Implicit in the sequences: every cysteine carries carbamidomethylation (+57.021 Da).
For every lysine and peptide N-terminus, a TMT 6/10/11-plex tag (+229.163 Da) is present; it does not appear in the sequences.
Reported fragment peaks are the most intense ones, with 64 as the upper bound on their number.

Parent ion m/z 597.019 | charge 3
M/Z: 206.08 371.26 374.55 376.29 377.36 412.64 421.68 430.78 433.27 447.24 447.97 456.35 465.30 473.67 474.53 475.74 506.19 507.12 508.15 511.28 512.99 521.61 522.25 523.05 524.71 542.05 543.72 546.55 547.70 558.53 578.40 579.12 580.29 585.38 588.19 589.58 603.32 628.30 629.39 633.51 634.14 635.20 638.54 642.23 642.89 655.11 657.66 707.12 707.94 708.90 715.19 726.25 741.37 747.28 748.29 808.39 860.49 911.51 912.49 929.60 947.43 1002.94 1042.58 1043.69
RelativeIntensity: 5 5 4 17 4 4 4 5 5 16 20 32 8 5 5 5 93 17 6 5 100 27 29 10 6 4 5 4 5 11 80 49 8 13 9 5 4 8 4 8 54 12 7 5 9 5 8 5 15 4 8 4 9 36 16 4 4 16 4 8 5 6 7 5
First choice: LDAVLTSLLQPAYR (99%)
Mods: only the fixed ones; Molecular formula: C79[13C]4H138N19[15N]O23; Monoisotopic mass: 1788.0348 Da; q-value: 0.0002; Source protein: Conserved oligomeric Golgi complex subunit 6 (PAPYR_7198, A0ABQ8UGU9); Protein's organism: Paratrimastix pyriformis; Observed mass: 1788.035 Da; Stretches of unproven order: L1-V4, P11-R14
Fragment annotation: y4 (506.19) | y5 (634.14) | y6 (747.28) | y7 (860.49) | y7²⁺ (430.78) | y8 (947.43) | y9²⁺ (524.71) | b4 (628.30) | b5 (741.37) | b7 (929.60) | b8 (1042.58) | b8²⁺ (522.25) | b9²⁺ (578.40) | b10²⁺ (642.89) | b3-H2O (511.28) | b7-H2O (911.51) | b7-H2O²⁺ (456.35) | b8-H2O²⁺ (512.99) | b7²⁺ or y8-H2O²⁺ (465.30) | y4 iso1 (507.12) | b4 iso1 (629.39) | y5 iso1 (635.20) | y6 iso1 (748.29) | b7-H2O iso1 (912.49) | b8 iso1 (1043.69)

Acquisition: organism=Paratrimastix pyriformis. Proteolysis: trypsin. The instrument was Orbitrap Fusion, and the fragmentation method was CID. Fragments were measured at unit resolution, so match them within 0.5 m/z.